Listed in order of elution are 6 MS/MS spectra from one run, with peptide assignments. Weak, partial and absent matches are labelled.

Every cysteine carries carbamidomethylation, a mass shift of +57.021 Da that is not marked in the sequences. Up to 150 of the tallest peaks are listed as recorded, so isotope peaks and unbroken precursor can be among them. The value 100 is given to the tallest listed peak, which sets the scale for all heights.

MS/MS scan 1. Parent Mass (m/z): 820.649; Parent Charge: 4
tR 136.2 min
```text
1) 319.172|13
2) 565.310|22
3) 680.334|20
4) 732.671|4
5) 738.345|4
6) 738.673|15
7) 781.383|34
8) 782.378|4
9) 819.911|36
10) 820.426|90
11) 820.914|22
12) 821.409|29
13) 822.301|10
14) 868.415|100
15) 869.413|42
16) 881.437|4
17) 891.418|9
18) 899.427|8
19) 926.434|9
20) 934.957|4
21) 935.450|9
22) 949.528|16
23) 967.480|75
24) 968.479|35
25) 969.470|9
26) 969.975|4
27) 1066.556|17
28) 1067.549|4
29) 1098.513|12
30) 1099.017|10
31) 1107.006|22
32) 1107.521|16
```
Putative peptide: QTAMHSELHKQIDYVSSQEVVSTDFVGSR at M+1 (50%) / QTAM[Oxidation]HSELHKQIDYVASQEVVSTDFVGSR at M+1 (40%)
Different peptides fit this precursor.
Measured neutral mass: 3278.567 Da (M+1 peak)
Ion assignments, assuming the first: 868.42 y_8, 967.48 y_9, 869.41 y_8 isotope, 968.48 y_9 isotope, 781.38 y_7, 1107.01 b_19++, 565.31 y_5, 680.33 y_6, 1066.56 y_10, 738.67 b_19+++ isotope, 319.17 y_3, 1098.51 b_19-NH3++, 1099.02 b_19-NH3++ isotope, 926.43 b_16-NH3++, 969.47 b_17-H2O++, 738.35 b_19+++, 934.96 b_16++, 969.98 b_17-H2O++ isotope

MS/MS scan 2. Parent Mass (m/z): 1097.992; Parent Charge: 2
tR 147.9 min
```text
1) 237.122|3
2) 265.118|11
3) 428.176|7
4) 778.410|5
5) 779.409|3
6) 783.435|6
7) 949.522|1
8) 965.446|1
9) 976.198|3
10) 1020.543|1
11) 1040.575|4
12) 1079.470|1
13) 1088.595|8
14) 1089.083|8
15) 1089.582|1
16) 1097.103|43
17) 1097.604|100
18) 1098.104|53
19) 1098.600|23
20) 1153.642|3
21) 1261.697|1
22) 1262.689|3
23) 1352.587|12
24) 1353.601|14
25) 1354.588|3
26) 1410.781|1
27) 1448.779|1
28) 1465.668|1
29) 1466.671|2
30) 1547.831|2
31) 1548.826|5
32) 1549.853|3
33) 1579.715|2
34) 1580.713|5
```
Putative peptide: TYYWNLGSEVDTDKQMDK at M+2 (90%)
Chemical formula: C96H141N23O34S
Theoretical neutral mass: 2191.9732 Da
Explained intensity: 17%
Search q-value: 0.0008
Measured neutral mass: 2193.969 Da (M+2 peak)
Ion assignments: 1353.60 y_12 isotope, 1352.59 y_12, 265.12 b_2, 428.18 b_3, 1580.71 y_14 isotope, 237.12 a_2, 1579.72 y_14, 1466.67 y_13 isotope, 1465.67 y_13

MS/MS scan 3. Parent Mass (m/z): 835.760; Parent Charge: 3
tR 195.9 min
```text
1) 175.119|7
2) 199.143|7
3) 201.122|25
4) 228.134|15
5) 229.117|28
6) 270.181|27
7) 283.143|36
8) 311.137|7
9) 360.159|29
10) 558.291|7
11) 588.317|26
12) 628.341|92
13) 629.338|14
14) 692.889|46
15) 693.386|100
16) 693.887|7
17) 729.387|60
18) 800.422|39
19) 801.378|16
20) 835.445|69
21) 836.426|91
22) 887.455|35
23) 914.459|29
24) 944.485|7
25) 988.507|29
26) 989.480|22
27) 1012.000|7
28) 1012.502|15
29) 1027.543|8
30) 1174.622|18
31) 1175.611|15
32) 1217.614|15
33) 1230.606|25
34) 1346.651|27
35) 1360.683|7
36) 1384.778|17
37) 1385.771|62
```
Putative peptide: DLMLGITPKDFDVATSATPEQVR at M+1 (90%)
Chemical formula: C109H178N28O37S
Theoretical neutral mass: 2503.2628 Da
Explained intensity: 37%
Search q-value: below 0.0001
Measured neutral mass: 2504.258 Da (M+1 peak)
Ion assignments: 628.34 y_5, 729.39 y_6, 800.42 y_7, 887.46 y_8, 988.51 y_9, 360.16 b_3, 229.12 b_2, 1346.65 b_12, 201.12 a_2, 228.13 int QV, 629.34 y_5 isotope, 175.12 y_1

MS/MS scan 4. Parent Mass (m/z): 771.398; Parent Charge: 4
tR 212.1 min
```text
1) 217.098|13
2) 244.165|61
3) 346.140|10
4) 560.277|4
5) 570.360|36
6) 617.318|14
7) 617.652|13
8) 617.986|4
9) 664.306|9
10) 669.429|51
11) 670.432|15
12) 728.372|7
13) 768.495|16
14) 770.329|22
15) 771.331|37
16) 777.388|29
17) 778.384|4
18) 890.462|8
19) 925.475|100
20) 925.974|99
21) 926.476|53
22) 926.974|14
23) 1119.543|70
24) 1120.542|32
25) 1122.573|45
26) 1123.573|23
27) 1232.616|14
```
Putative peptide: NRTYELLNDIPGVSCVKPMGALYAFPR at M+1 (60%)
Measured neutral mass: 3081.563 Da (M+1 peak)
Ion assignments: 925.48 y_17++, 925.97 y_17++ isotope, 1119.54 b_9, 926.48 y_17++ 2nd isotope, 1122.57 y_10, 1120.54 b_9 isotope, 777.39 b_6, 1123.57 y_10 isotope, 926.97 y_17++ 3rd isotope, 1232.62 b_10, 617.32 y_17+++, 617.65 y_17+++ isotope, 664.31 b_5, 778.38 b_6 isotope, 617.99 y_17+++ 2nd isotope, 560.28 b_9++

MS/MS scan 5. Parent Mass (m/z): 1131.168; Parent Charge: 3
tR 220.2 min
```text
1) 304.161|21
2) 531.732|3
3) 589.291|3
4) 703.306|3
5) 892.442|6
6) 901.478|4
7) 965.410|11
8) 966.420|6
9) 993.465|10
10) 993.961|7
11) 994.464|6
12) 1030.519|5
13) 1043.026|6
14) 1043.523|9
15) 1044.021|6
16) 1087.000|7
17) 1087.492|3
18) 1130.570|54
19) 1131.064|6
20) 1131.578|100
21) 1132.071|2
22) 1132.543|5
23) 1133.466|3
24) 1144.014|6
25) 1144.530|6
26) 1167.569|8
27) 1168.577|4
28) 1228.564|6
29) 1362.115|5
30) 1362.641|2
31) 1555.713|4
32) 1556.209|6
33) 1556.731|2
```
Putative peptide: YDPATQLEDADWSDNSTSNLHEALQGLDER at M+1 (75%) / YDPAVQLEDADWSDNSTSNLHEALQGLDER at M+3 (10%)
Different peptides fit this precursor.
Measured neutral mass: 3390.482 Da (M+1 peak)
Ion assignments, assuming the first: 304.16 y_2, 993.47 y_18++, 1167.57 y_10, 993.96 y_18++ isotope, 994.46 y_18++ 2nd isotope, 892.44 y_16++, 1144.01 y_20++, 1030.52 y_9, 901.48 y_8, 1168.58 y_10 isotope, 589.29 y_5

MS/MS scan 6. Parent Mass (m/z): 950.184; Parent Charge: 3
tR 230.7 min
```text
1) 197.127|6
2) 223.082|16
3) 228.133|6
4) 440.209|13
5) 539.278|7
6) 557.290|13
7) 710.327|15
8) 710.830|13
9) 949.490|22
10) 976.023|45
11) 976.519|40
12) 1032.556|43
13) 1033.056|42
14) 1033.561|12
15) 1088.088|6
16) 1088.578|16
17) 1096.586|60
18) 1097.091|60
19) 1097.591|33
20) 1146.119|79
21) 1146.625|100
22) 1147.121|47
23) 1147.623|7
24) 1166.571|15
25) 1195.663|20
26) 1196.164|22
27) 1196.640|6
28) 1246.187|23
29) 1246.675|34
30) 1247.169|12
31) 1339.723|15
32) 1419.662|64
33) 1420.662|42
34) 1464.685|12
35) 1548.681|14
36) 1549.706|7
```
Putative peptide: VAGETVVQLYLQDVSASMSRPVKELK at M+1 (90%)
Chemical formula: C125H211N33O40S
Theoretical neutral mass: 2846.5212 Da
Explained intensity: 69%
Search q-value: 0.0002
Measured neutral mass: 2847.530 Da (M+1 peak)
Ion assignments: 1146.63 y_20++ isotope, 1146.12 y_20++, 1096.59 y_19++, 1097.09 y_19++ isotope, 1147.12 y_20++ 2nd isotope, 976.02 y_17++, 1032.56 y_18++, 1033.06 y_18++ isotope, 976.52 y_17++ isotope, 1097.59 y_19++ 2nd isotope, 1246.19 y_22++, 1196.16 y_21++ isotope, 1195.66 y_21++, 557.29 b_6, 440.21 b_5-H2O, 1033.56 y_18++ 2nd isotope, 1147.62 y_20++ 3rd isotope, 539.28 b_6-H2O, 228.13 b_3, 197.13 int PV

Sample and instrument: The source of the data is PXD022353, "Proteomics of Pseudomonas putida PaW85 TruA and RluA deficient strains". The specimen is from Pseudomonas putida KT2440. Conditions of this sample: strain: PaW85 (KT2440 isogenic); material: whole cells; genotype: rluA deletion; medium: M9 glucose + casamino acids; time: mid-log phase. The protease here was trypsin. Run on LTQ Orbitrap XL.